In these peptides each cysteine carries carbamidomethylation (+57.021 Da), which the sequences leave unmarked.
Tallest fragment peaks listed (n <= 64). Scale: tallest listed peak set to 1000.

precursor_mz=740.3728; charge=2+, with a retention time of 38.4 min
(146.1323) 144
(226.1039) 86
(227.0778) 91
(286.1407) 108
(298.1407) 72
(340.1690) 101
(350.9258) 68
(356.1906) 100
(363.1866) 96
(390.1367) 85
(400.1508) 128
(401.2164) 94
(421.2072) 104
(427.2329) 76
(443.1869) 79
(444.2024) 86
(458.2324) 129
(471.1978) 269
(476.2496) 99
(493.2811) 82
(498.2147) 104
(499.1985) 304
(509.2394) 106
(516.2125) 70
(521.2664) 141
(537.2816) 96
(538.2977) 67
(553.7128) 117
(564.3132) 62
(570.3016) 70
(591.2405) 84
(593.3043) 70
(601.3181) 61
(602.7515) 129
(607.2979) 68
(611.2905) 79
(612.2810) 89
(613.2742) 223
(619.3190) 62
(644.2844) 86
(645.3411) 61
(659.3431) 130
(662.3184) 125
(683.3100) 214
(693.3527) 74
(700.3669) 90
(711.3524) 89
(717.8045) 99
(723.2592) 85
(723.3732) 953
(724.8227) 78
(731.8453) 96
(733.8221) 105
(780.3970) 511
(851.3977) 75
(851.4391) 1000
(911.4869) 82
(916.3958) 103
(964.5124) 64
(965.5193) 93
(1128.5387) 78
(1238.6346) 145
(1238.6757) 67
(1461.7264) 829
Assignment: QNLCLAGPGPAEPR - 99%
Mods: only the fixed ones; Elemental formula: C62H102N20O20S; Matched intensity: 40%; Source protein: Lysophosphatidylserine lipase ABHD12 (ABHD12, Q08DW9); Location: 38-51; Precursor neutral mass: 1478.731 Da; Order not shown by the fragments: Q1-N2, P8-A11, E12-R14
Interpreted peaks: 298.1407 int PAE, 356.1906 b3, 401.2164 y3, 498.2147 b4-H2O, 499.1985 b4-NH3, 611.2905 b5-H2O, 612.2810 b5-NH3, 619.3190 y12^2, 683.3100 b6-NH3, 723.3732 y7, 731.8453 prec-NH3^2, 780.3970 y8, 851.4391 y9, 964.5124 y10

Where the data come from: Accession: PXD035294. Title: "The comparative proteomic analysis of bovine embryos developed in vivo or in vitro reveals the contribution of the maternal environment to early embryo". Source species: Bos taurus. Sample details: material: pool of 4 embryos; time: 4-6 cell stage. Proteolysis: trypsin. The data come from timsTOF.